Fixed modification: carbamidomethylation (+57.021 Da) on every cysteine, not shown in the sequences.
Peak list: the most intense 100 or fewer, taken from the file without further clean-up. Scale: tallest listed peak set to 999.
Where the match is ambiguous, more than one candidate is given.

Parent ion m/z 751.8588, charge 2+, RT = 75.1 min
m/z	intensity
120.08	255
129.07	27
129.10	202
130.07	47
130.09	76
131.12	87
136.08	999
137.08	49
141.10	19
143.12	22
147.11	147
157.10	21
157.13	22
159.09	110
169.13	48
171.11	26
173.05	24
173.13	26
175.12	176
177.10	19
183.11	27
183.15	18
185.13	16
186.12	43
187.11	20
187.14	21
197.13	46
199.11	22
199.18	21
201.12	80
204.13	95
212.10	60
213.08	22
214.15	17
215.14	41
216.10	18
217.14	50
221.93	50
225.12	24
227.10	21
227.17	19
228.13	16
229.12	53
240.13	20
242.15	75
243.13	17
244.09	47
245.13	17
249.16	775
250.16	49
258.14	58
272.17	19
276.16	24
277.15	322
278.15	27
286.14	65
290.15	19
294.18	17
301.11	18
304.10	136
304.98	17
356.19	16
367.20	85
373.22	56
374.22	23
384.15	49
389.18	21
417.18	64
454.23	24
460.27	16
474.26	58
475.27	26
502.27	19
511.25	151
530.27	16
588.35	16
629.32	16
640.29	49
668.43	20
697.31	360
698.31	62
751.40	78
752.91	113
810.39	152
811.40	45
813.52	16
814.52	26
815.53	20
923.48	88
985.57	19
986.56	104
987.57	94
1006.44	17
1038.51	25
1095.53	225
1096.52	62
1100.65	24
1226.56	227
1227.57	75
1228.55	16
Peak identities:
- y1-H2O, 129.10
- y1-NH3, 130.09
- imm(Y), 136.08
- imm(Y) iso1, 137.08
- int LG-CO, 143.12
- y1, 147.11
- int LG, 171.11
- int GD, 173.05
- y2-H2O, 186.12
- y2-NH3, 187.11
- int LL-CO, 199.18
- int DL-CO, 201.12
- y2, 204.13
- int LM-CO, 217.14
- int LL, 227.17
- int DL, 229.12
- int GEG, 244.09
- int LM, 245.13
- a2, 249.16
- a2 iso1, 250.16
- b2, 277.15
- b2 iso1, 278.15
- int GDL, 286.14
- int MGD, 304.10
- y3, 367.20
- int LMGD, 417.18
- y4, 454.23
- y5, 511.25
- y6, 640.29
- y7, 697.31
- y7 iso1, 698.31
- y8, 810.39
- y8 iso1, 811.40
- y9, 923.48
- y10, 1038.51
- y11, 1095.53
- y11 iso1, 1096.52
- y12, 1226.56
- y12 iso1, 1227.57
Proposed peptide: YLMGDLLGEGSYGK (99%)
Chemical formula: C67H103N15O22S; Mass error: -6.1 ppm; Cleavages seen: 12 of 13; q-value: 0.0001; From protein: Serine/threonine-protein kinase STK11 (Stk11, Q9WTK7); Measured neutral mass: 1501.703 Da; Residues whose order the peaks leave open: Y1-L2

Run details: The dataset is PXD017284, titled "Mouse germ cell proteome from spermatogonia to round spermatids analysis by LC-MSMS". Species of origin: Mus musculus. Sample conditions: material: male germ cells; fraction: fraction 2. The proteins underwent trypsin digestion. For these measurements the instrument was Q Exactive HF and fragmentation was done by HCD.